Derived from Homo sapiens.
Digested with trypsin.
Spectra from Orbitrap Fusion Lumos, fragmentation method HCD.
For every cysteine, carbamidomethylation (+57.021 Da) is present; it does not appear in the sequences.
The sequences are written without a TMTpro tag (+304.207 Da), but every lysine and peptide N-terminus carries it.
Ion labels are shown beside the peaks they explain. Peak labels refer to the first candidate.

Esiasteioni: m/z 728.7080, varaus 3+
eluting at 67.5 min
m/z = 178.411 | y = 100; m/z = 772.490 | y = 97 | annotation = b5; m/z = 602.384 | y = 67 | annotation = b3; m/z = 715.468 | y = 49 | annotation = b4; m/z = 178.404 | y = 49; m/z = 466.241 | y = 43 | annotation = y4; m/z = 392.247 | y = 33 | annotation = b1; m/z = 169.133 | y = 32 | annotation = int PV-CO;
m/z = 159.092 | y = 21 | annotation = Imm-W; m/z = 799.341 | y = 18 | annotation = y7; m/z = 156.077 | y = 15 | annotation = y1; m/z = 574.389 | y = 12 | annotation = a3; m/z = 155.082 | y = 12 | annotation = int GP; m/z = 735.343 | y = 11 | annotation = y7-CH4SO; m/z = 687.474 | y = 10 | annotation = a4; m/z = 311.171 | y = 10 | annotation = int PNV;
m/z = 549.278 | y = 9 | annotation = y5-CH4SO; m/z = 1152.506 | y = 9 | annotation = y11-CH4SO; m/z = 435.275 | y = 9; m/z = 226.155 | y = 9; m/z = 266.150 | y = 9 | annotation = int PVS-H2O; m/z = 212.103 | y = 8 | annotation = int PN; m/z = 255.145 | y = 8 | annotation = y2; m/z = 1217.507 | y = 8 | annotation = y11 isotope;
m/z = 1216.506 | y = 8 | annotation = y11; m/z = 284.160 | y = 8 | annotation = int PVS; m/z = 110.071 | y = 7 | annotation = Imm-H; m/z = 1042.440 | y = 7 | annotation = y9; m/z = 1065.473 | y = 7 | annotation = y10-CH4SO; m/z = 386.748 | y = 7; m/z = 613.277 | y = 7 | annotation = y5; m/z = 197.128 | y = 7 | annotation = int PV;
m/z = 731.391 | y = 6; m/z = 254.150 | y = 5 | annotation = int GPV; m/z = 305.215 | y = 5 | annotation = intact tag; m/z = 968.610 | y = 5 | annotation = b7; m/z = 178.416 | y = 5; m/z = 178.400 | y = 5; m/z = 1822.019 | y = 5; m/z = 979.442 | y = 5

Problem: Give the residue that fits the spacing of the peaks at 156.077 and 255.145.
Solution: With a residue mass of 99.068, valine (V) matches the gap of 99.068.

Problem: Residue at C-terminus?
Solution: H = histidine.

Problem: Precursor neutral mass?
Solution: 2183.102 Da, from (m/z − 1.00728) × 3.

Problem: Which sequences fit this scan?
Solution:
* SPLLGPVSSGWGEM[Oxidation]PNVH (99%)

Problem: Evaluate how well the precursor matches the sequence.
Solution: The calculated m/z equals 728.7075; accordingly, the error equals +0.7 ppm.